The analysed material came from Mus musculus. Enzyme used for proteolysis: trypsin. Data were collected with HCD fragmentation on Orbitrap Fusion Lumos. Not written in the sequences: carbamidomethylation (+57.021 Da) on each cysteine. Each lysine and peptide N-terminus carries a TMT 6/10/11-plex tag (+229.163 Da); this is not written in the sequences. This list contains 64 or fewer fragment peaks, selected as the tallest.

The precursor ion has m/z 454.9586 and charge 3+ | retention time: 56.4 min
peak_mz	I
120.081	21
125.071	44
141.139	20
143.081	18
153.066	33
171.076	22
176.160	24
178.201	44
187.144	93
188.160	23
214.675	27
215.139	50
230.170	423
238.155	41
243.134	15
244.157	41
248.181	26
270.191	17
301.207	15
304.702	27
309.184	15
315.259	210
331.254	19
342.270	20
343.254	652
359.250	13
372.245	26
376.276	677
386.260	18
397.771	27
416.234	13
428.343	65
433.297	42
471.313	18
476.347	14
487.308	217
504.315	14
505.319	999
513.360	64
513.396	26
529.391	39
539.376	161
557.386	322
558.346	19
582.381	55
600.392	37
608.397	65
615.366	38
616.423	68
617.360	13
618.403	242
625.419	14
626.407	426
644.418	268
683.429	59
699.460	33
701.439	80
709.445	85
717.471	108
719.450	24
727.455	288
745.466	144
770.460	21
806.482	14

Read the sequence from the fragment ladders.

The precursor is at m/z 454.9586, its charge is 3+, and its neutral mass is 1361.854 Da.

y ladder, starting at 19.018 for water plus a proton, read from the C-terminus:
y1 376.276: +357.258 = K(+229.16)
y2 505.319: +129.043 = E
y3 618.403: +113.084 = L/I
y4 719.450: +101.047 = T
y5 806.482: +87.032 = S
From the end of the y ladder to the whole peptide (MH+): 556.38 = an unresolved gap

b ions: N-terminus first, starting mass one proton (1.007):
b1 343.254: +342.247 = L/I with the terminal +229.16
b3 557.386: +214.132 = perhaps L/I + T (order unknown)
b4 644.418: +87.032 = S
b5 745.466: +101.048 = T
Subtracting water and the last b ion from MH+: 599.38 = an unresolved gap

Partial sequence: L(214.132 Da)STLEK. L stands for leucine or isoleucine, which have the same mass.

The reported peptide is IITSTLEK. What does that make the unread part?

IT accounts for the 214.132 gap (calc. 214.132).
Total: 1361.854 Da calculated, 1361.854 Da from the precursor.

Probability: 99%
Annotated peaks: 187.144 is int(IT-CO) | 215.139 is int(IT) | 230.170 is cleaved tag | 243.134 is int(LE) | 244.157 is y2-H2O 2+ | 315.259 is a1 | 343.254 is b1 | 359.250 is y1-NH3 | 376.276 is y1 | 428.343 is a2 | 487.308 is y2-H2O | 505.319 is y2 | 529.391 is a3 | 539.376 is b3-H2O | 557.386 is b3 | 600.392 is y3-H2O | 616.423 is a4 | 618.403 is y3 | 626.407 is b4-H2O | 644.418 is b4 | 701.439 is y4-H2O | 717.471 is a5 | 719.450 is y4 | 727.455 is b5-H2O | 745.466 is b5 | 806.482 is y5